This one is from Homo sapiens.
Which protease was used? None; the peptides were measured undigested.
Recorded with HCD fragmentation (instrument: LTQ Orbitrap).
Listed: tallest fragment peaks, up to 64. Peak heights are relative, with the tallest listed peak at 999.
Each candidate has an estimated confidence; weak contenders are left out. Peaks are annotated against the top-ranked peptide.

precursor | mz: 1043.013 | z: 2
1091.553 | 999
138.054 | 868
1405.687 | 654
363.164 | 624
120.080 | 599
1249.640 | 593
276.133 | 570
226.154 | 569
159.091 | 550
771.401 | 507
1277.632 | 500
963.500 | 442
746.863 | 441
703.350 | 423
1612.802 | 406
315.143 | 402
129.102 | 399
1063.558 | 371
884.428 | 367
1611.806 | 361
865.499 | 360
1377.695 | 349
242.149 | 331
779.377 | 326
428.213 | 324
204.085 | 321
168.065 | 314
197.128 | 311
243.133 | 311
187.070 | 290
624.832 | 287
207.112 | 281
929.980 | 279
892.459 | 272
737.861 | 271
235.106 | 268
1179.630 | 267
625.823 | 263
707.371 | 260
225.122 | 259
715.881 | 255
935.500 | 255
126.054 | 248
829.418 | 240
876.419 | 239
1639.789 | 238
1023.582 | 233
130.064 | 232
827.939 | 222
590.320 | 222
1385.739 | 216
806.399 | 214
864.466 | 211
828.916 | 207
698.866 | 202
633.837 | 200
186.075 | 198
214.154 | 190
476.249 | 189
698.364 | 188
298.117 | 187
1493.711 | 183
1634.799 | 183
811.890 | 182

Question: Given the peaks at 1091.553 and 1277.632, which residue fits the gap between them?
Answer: It works out to 186.079, which fits tryptophan (W) (residue mass 186.079).

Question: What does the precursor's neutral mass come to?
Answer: 2084.011 Da, found by subtracting 1.00728 from the m/z and multiplying the difference by 2.

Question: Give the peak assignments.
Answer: 120.080 (imm. F), 159.091 (imm. W), 187.070 (y2-H2O), 363.164 (internal QSF), 428.213 (y4-H2O), 476.249 (internal SFQL), 703.350 (b12++), 737.861 (b13-H2O++), 746.863 (b13++), 779.377 (b7), 811.890 (b14-NH3++), 864.466 (a8), 884.428 (b15++), 892.459 (b8), 929.980 (y16++), 935.500 (a9), 963.500 (b9), 1063.558 (a10), 1091.553 (b10), 1249.640 (a11), 1277.632 (b11), 1377.695 (a12), 1405.687 (b12), 1639.789 (b14)

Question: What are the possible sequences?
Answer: [Gln->pyro-Glu]-QDPKGNRIAQWQSFQLEG
Reliability: confident, 99%

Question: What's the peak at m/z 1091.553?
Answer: mz=1091.553; ion=b10; description=the first 10 residues (QDPKGNRIAQ), charge 1+